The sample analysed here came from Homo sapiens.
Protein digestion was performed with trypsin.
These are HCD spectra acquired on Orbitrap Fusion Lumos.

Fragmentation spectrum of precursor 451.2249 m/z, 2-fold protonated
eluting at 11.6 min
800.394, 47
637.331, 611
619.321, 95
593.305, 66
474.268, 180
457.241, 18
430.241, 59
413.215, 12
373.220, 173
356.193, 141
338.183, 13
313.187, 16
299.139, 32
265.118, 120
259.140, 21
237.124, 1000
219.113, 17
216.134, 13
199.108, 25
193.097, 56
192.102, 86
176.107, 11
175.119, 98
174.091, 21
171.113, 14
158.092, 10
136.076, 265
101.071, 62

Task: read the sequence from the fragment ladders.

The precursor, m/z 451.2249 with charge state 2+, has neutral mass 900.435 Da.

y fragments, read from the C-terminus, starting with one water and one proton (19.018):
y1 175.119: +156.101 = R
y3 373.220: +198.101 = a gap that may be P + T (this step gives no order)
y4 474.268: +101.048 = T
y5 637.331: +163.063 = Y
y6 800.394: +163.063 = Y
What remains between the final y ion and the whole peptide (MH+)? 101.05 = T

Result: TYYT<gap 198.101>R, incomplete where a mass is shown.

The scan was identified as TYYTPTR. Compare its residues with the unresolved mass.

The gap of 198.101 is PT, calculated 198.100.
Whole peptide: calculated 900.434 Da, measured 900.435.

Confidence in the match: confident, 99%
Explained peaks:
- 175.119: y1 +R
- 373.220: y3 +PT
- 474.268: y4 +T
- 637.331: y5 +Y
- 800.394: y6 +Y
- 265.118: b2 +TY
- 158.092: y1-NH3
- 259.140: y2-NH3
- 356.193: y3-NH3
- 457.241: y4-NH3
- 619.321: y5-H2O
- 237.124: a2
- 171.113: int TP-CO
- 199.108: int TP
- 136.076: immonium Y